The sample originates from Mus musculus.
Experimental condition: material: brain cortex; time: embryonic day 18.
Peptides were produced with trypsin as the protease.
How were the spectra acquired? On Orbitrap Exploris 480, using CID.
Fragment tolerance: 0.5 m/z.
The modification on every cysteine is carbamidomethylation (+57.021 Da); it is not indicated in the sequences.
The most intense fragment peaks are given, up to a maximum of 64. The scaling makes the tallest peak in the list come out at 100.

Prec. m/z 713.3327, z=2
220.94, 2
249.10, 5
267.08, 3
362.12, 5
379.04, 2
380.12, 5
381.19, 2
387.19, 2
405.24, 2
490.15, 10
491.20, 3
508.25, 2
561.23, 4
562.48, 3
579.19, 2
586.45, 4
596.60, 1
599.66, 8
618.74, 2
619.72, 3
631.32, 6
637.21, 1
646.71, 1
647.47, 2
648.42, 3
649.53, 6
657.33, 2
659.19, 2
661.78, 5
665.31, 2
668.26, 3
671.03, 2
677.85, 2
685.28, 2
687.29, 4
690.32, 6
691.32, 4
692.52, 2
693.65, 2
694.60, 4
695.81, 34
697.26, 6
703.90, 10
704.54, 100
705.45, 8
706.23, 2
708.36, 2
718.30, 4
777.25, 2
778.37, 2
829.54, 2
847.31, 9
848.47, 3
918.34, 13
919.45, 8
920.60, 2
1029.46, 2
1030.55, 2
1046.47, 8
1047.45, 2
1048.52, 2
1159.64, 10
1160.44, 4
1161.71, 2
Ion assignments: 631.32 (y5) | 718.30 (y6) | 847.31 (y7) | 918.34 (y8) | 1046.47 (y9) | 1159.64 (y10) | 267.08 (b2) | 380.12 (b3) | 508.25 (b4) | 579.19 (b5) | 387.19 (y3-H2O) | 1029.46 (y9-NH3) | 249.10 (b2-H2O) | 362.12 (b3-H2O) | 490.15 (b4-H2O) | 561.23 (b5-H2O) | 690.32 (b6-H2O) | 704.54 (parent-H2O²⁺) | 381.19 (b3 isotope) | 848.47 (y7 isotope) | 919.45 (y8 isotope) | 1030.55 (y9-NH3 isotope) | 1047.45 (y9 isotope)
First choice: EHLQAESPEEEK [near certain]
Mods: none
Intensity explained: 58%
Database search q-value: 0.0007
Protein: Kinesin-like protein KIF21B (Kif21b, Q9QXL1)
Protein's organism: Mus musculus
Order not shown by the fragments: E1-H2, P8-K12